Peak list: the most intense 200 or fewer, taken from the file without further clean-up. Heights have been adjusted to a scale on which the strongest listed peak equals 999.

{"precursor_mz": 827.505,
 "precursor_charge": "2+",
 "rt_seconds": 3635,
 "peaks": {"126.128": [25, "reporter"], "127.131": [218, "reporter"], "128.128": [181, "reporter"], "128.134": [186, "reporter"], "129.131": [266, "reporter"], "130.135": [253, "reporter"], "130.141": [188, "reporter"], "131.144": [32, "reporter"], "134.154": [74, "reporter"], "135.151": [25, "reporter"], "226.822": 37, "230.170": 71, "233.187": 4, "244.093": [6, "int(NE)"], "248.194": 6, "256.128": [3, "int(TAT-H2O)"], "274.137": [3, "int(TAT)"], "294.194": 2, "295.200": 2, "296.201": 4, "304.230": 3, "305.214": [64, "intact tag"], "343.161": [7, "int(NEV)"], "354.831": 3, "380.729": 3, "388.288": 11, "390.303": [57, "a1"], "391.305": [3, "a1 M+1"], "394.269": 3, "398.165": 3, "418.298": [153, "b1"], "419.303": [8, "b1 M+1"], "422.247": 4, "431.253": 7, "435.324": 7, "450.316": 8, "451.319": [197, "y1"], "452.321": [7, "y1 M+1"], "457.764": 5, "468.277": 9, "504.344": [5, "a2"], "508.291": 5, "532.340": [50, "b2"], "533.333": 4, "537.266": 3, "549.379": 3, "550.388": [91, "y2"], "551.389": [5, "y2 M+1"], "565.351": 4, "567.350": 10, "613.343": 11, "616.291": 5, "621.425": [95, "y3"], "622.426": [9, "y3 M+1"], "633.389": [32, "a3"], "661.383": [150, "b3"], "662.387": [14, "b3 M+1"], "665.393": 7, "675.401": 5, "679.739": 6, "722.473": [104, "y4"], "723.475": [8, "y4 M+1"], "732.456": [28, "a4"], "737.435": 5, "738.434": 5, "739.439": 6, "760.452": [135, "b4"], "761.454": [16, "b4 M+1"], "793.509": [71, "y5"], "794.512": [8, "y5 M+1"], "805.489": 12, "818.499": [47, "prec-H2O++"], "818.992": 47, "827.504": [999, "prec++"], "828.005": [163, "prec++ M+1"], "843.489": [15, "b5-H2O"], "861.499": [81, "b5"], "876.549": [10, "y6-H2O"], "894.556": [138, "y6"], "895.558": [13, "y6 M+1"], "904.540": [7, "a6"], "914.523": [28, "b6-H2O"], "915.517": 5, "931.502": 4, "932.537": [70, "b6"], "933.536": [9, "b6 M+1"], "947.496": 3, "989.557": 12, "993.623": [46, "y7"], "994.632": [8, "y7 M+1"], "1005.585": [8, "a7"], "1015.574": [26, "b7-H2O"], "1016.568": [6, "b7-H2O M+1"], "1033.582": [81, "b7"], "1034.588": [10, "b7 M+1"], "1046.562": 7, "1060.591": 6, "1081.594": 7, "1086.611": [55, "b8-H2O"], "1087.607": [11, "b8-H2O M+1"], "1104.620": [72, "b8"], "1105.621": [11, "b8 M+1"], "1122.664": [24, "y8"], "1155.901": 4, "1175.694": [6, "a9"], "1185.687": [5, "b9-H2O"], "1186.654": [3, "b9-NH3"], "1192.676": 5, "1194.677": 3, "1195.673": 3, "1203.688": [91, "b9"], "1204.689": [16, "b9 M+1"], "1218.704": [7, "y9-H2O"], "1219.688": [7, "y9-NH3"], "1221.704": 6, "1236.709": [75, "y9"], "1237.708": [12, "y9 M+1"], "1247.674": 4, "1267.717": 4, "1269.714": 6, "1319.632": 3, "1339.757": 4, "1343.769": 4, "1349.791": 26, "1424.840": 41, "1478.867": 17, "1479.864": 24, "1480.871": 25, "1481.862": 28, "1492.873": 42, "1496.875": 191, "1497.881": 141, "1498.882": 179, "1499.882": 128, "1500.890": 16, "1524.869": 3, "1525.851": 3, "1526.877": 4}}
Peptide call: [TMTpro]-INEVTATAVK[TMTpro], probability 0.99
Elemental formula: C61[13C]14H130N14[15N]4O22 | Backbone bonds with an ion: 9 of 9

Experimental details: The protein sample was treated with trypsin for digestion. These spectra were measured on Orbitrap Fusion Lumos.